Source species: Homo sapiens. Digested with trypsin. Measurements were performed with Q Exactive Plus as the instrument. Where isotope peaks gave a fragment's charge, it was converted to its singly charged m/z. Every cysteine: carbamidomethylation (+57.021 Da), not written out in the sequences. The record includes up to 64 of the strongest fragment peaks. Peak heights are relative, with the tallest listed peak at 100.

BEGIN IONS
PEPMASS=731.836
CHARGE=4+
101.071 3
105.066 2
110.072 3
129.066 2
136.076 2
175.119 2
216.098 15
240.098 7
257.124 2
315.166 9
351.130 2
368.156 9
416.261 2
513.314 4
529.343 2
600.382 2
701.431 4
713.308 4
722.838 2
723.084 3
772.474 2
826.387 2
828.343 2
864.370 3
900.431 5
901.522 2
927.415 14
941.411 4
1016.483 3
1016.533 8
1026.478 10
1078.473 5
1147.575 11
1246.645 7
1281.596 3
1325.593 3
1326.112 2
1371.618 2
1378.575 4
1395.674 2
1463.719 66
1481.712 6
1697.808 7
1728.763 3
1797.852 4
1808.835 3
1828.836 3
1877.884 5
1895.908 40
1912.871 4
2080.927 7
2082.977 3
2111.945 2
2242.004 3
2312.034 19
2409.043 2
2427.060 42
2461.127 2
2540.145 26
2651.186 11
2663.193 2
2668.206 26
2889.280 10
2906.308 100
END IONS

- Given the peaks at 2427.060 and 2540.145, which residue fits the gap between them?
  The match is leucine or isoleucine (L/I): gap 113.085, residue mass 113.084.

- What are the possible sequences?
  1. QQQLDAERLDSYVNADHDLYCNTR (confidence 99%)

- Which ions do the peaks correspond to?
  {"101.071": "a_1+", "110.072": "imm(H)", "136.076": "imm(Y)", "175.119": "y_1+", "240.098": "b_2-NH3+", "257.124": "b_2+", "368.156": "b_3-NH3+", "713.308": "y_5+", "826.387": "y_6+", "864.370": "y_14++", "941.411": "y_7+", "1078.473": "y_8+", "1325.593": "y_22-H2O++", "1378.575": "y_11+", "1828.836": "b_16-H2O+", "2080.927": "b_18-H2O+", "2111.945": "y_17+", "2312.034": "y_19+", "2409.043": "y_20-H2O+", "2427.060": "y_20+", "2540.145": "y_21+", "2651.186": "y_22-NH3+", "2668.206": "y_22+"}

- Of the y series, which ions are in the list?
  y1, y5, y6, y7, y8, y11, y14, y17, y19, y20, y21 and y22.

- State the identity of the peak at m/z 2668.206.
  The m/z 2668.206 peak is y_22+, meaning the last 22 residues (QLDAERLDSYVNADHDLYCNTR), charge 1+.

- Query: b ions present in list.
  b2.